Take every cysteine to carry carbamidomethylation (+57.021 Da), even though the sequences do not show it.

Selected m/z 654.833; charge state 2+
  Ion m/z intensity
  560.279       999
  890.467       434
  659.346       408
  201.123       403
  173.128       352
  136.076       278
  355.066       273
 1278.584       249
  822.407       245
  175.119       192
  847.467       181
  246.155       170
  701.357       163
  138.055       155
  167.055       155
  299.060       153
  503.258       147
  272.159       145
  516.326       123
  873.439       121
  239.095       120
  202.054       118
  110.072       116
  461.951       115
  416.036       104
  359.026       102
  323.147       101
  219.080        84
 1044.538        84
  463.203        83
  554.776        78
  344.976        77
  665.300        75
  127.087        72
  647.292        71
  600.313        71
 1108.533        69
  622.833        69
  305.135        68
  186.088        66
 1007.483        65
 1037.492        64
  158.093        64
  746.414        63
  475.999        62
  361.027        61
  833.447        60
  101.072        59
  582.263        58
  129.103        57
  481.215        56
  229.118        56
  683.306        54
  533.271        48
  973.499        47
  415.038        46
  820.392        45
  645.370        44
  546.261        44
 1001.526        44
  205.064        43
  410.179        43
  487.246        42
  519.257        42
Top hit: SIAM(ox)GSTEGLK(carb)R, probability 0.80 or something unlisted, probability 0.20
Precursor neutral mass: 1307.651 Da
Peak assignments:
- 175.119: y1
- 516.326: y4
- 645.370: y5
- 746.414: y6
- 833.447: y7
- 890.467: y8
- 1037.492: y9
- 519.257: y9++
- 1108.533: y10
- 554.776: y10++
- 201.123: b2
- 272.159: b3
- 158.093: y1-NH3
- 873.439: y8-NH3
- 1044.538: y10-CH4SO
- 546.261: y10-NH3++
- 173.128: a2
- 622.833: precursor-CH4SO++

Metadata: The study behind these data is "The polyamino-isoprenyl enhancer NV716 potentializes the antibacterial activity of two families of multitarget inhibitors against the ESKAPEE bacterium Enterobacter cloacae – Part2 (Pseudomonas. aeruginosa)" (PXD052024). Organism(s): Pseudomonas aeruginosa BWHPSA046. Sample conditions: strain: PAO1; material: total cell lysate; extract: streptavidin enrichment of desthiobiotin-clicked proteins. Digest: trypsin. Acquisition instrument: Q Exactive Plus. Charge deconvolution was applied to those fragments whose charge was readable.